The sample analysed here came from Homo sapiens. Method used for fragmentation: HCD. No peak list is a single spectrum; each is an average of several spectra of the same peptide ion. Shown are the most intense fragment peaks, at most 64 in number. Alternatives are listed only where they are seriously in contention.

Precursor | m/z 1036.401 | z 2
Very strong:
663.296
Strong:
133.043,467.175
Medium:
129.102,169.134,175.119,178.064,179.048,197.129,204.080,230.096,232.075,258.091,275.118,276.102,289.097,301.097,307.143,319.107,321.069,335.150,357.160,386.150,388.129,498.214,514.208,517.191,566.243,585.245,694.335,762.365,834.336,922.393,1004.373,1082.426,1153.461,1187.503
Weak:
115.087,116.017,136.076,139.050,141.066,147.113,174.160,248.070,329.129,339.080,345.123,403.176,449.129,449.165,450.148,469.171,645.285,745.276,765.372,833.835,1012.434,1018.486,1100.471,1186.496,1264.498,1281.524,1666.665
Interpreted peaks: 147.113 (y1), 307.143 (y2), 467.175 (y3), 566.243 (y4), 663.296 (y5), 762.365 (y6), 922.393 (y7), 1082.426 (y8), 1153.461 (y9), 1281.524 (y10), 1666.665 (y13), 833.835 (y13^2), 232.075 (b2), 319.107 (b3), 129.102 (y1-18), 449.165 (y3-18), 450.148 (y3-17), 1264.498 (y10-17), 301.097 (b3-18), 388.129 (b4-18), 133.043 (a1), 204.080 (a2), 169.134 (int VP-28), 197.129 (int VP), 230.096 (int PC(+57.02)-28), 258.091 (int PC(+57.02)), 289.097 (int C(+57.02)Q), 321.069 (int C(+57.02)C(+57.02)), 345.123 (int SPC(+57.02)), 357.160 (int C(+57.02)VP), 386.150 (int PC(+57.02)Q), 514.208 (int PC(+57.02)QQ), 517.191 (int C(+57.02)C(+57.02)VP), 585.245 (int PC(+57.02)QQA), 745.276 (int PC(+57.02)QQAC(+57.02)), 834.336 (y13^2 isotope)
Ranking:
#1 C(+57.02)ASSPC(+57.02)QQAC(+57.02)C(+57.02)VPVC(+57.02)C(+57.02)K - 99%
Intensity explained: 75%
Backbone bonds with an ion: 13 of 16
Order not fixed by the main ion series: C1-A2, P5-Q7